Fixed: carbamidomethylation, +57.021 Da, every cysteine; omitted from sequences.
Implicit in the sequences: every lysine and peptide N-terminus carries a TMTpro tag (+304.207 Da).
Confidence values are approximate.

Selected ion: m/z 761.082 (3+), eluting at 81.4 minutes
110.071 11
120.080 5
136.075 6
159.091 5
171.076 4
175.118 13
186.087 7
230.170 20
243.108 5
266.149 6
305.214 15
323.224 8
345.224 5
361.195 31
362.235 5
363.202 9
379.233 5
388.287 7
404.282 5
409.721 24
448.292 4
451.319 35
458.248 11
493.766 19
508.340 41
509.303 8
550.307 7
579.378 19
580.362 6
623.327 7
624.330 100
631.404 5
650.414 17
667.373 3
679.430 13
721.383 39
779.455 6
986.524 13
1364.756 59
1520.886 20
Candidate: GFDPPPALASGSTEAAGK (99%)
Chemical formula: C89[13C]14H163N21[15N]4O32
Calculated mass: 2280.2247 Da
Explained intensity: 51%
Bonds covered: 10 of 17
Protein: Homeobox protein Hox-A10 (Hoxa10, P31310)
Residues: 255-272
Observed mass: 2280.224 Da
Fragment assignments:
m/z 120.080: F immonium
m/z 266.149: internal PPA
m/z 305.214: cleaved tag
m/z 362.235: b(1)+
m/z 363.202: internal PPPA
m/z 379.233: internal PPAL
m/z 451.319: y(1)+
m/z 508.340: y(2)+
m/z 509.303: b(2)+
m/z 579.378: y(3)+
m/z 624.330: b(3)+
m/z 650.414: y(4)+
m/z 721.383: b(4)+
m/z 779.455: y(5)+
m/z 986.524: b(7)+

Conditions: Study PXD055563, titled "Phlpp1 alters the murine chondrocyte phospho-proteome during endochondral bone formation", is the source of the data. The biological source of the sample is Mus musculus. Sample details: material: chondrocytes; extract: total protein (unenriched); fraction: 04. The peptides result from digestion with trypsin. Note that the instrument was Orbitrap Fusion Lumos.